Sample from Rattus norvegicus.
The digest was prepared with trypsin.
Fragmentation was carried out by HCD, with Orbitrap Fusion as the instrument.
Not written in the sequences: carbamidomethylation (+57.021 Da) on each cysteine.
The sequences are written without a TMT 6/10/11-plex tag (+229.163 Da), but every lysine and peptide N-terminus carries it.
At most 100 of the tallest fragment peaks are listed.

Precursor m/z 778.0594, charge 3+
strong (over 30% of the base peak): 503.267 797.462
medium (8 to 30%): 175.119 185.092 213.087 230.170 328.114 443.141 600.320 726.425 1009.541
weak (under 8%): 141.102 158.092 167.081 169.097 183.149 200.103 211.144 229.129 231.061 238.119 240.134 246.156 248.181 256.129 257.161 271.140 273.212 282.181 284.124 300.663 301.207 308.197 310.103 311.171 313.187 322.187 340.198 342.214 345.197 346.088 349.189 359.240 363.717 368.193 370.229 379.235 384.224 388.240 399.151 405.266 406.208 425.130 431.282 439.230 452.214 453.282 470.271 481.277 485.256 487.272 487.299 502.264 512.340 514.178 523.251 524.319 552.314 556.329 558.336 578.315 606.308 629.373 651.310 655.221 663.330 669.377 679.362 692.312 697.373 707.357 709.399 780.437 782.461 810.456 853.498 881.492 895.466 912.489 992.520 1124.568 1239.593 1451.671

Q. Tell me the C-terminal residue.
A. Arginine, i.e. R.

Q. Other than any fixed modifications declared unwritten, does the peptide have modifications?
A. None to report.

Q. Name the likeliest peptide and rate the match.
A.
1) ASDPPLAPDDDPDAPAAQLAR | 0.99

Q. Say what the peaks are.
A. 141.102 [int. AP-CO] | 158.092 [y1-NH3] | 169.097 [int. AP] | 175.119 [y1] | 183.149 [int. PL-CO] | 185.092 [int. DP-CO] | 200.103 [int. AQ] | 211.144 [int. PL] | 213.087 [int. DP] | 229.129 [y2-NH3] | 230.170 [cleaved tag] | 231.061 [int. DD] | 240.134 [int. APA] | 246.156 [y2] | 271.140 [int. AAQ] | 273.212 [a1] | 282.181 [int. PLA] | 284.124 [int. APD] | 301.207 [b1] | 308.197 [int. PPL] | 311.171 [int. APAA] | 313.187 [int. AQL] | 328.114 [int. PDD] | 342.214 [y3-NH3] | 346.088 [int. DDD] | 359.240 [y3] | 363.717 [y7(2+)] | 368.193 [int. PAAQ] | 370.229 [b2-H2O] | 379.235 [int. PPLA] | 384.224 [int. AAQL] | 388.240 [b2] | 399.151 [int. APDD] | 443.141 [int. PDDD] | 452.214 [int. PDAPA] | 470.271 [y4-NH3] | 481.277 [int. PAAQL] | 485.256 [b3-H2O] | 487.299 [y4] | 503.267 [b3] | 523.251 [int. PDAPAA] | 552.314 [int. PAAQLA] | 558.336 [y5] | 600.320 [b4] | 629.373 [y6] | 655.221 [int. PDDDPD] | 669.377 [a5] | 679.362 [b5-H2O] | 697.373 [b5] | 709.399 [y7-NH3] | 726.425 [y7] | 780.437 [y8-NH3] | 782.461 [a6] | 797.462 [y8] | 810.456 [b6] | 853.498 [a7] | 881.492 [b7] | 895.466 [y9-NH3] | 912.489 [y9] | 992.520 [y10-NH3] | 1009.541 [y10] | 1124.568 [y11] | 1239.593 [y12] | 1451.671 [y14]

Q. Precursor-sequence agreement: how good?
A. Referenced to the computed m/z of 778.0588, the error is +0.8 ppm.

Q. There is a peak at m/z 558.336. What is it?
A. You are looking at y5 at m/z 558.336, which corresponds to the last 5 residues (AQLAR), charge 1+.